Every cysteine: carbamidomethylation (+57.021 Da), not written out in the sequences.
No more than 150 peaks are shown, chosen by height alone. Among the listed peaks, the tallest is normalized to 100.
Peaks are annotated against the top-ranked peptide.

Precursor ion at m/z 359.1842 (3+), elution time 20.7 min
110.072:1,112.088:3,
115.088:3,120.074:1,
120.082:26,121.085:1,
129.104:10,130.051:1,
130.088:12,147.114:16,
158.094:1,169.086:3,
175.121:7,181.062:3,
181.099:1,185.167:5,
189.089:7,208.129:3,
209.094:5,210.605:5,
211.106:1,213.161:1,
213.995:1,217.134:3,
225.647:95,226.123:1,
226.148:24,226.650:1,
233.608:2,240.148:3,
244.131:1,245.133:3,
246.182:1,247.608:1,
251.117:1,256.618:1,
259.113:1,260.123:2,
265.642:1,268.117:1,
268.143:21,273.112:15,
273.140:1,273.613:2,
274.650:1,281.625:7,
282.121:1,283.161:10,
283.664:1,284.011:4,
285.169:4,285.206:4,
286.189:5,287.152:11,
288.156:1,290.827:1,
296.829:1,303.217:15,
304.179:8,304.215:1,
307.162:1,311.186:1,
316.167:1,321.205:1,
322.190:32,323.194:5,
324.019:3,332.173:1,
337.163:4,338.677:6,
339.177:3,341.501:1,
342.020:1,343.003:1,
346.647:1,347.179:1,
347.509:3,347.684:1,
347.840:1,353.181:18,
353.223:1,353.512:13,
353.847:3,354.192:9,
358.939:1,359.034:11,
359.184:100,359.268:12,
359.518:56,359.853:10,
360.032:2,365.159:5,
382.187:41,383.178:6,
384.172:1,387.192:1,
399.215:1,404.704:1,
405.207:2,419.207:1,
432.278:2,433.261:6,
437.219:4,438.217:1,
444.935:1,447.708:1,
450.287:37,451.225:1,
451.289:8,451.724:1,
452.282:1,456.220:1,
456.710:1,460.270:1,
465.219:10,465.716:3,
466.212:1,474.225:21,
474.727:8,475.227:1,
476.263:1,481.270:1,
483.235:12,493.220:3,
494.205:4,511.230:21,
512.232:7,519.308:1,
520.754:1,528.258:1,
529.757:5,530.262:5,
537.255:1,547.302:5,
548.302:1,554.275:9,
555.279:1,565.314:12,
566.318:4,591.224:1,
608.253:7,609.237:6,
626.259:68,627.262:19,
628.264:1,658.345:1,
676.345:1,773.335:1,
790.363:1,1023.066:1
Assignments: 147.11 y1 +K; 303.22 y2 +R; 450.29 y3 +F; 225.65 y3^2; 565.31 y4 +D; 283.16 y4^2; 404.70 y6^2 +NE; 268.14 b2 +[-17.0265]-QR; 382.19 b3 +N; 511.23 b4 +E; 626.26 b5 +D; 773.34 b6 +F; 465.22 b7^2 +R; 129.10 y1-18; 130.09 y1-17; 285.21 y2-18; 286.19 y2-17; 432.28 y3-18; 433.26 y3-17; 217.13 y3-17^2; 547.30 y4-18; 274.65 y4-17^2; 676.35 y5-18; 338.68 y5-18^2; 251.12 b2-17; 365.16 b3-17; 493.22 b4-18; 494.21 b4-17; 247.61 b4-17^2; 608.25 b5-18; 609.24 b5-17; 456.71 b7-17^2; 240.15 a2; 354.19 a3; 483.24 a4; 353.18 precursor-18^3; 359.18 precursor^3; 304.18 int FR; 419.21 int DFR; 112.09 R-17 immonium; 120.08 F immonium; 121.09 F immonium isotope; 226.15 y3^2 isotope; 226.65 y3^2 2nd isotope; 283.66 y4^2 isotope; 339.18 y5-18^2 isotope; 353.51 precursor-18^3 isotope; 353.85 precursor-18^3 2nd isotope; 359.52 precursor^3 isotope; 359.85 precursor^3 2nd isotope; 451.29 y3 isotope; 465.72 b7^2 isotope; 512.23 b4 isotope; 548.30 y4-18 isotope; 566.32 y4 isotope; 627.26 b5 isotope; 628.26 b5 2nd isotope
Hits:
* [-17.0265]-QRNEDFRK (prob. 0.99)
Formula: C45H70N16O15
Calculated mass: 1074.5207 Da
Mass error: +9.4 ppm
Cleavages seen: 6 of 7
Neutral mass: 1074.531 Da

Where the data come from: The origin of the sample is Homo sapiens. Cleavage enzyme: trypsin. The data were collected using HCD fragmentation.